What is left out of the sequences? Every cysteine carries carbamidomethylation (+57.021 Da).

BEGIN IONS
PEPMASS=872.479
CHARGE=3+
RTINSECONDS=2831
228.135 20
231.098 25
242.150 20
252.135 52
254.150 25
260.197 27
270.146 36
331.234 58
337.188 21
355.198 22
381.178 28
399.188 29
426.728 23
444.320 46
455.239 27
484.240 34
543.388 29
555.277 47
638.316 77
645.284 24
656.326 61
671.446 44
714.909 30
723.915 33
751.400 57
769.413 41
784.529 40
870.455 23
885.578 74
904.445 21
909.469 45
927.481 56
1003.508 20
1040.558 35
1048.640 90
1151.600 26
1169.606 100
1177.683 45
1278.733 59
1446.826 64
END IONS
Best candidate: PGVTEATITGLEPATEYTIQVIALK (near certain)
Intensity explained: 91%
Fragment assignments:
228.135	int(QV)
231.098	int(TE)
242.150	int(IQ)
252.135	int(PAT-H2O)
254.150	b3
260.197	y2
270.146	int(PAT)
331.234	y3
337.188	b4-H2O
355.198	b4
399.188	int(EPAT)
444.320	y4
484.240	b5
543.388	y5
555.277	b6
638.316	b7-H2O
656.326	b7
671.446	y6
714.909	y13-H2O++
723.915	y13++
751.400	b8-H2O
769.413	b8
784.529	y7
870.455	b9
885.578	y8
909.469	b10-H2O
927.481	b10
1040.558	b11
1048.640	y9
1151.600	b12-H2O
1169.606	b12
1177.683	y10
1278.733	y11
1446.826	y13

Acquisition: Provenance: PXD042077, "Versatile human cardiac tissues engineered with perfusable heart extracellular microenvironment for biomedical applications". This sample is of Sus scrofa domesticus origin. The sample: material: decellularized heart extracellular matrix hydrogel. The proteins had been digested by trypsin. MS2 spectra: HCD, acquired on Q Exactive HF.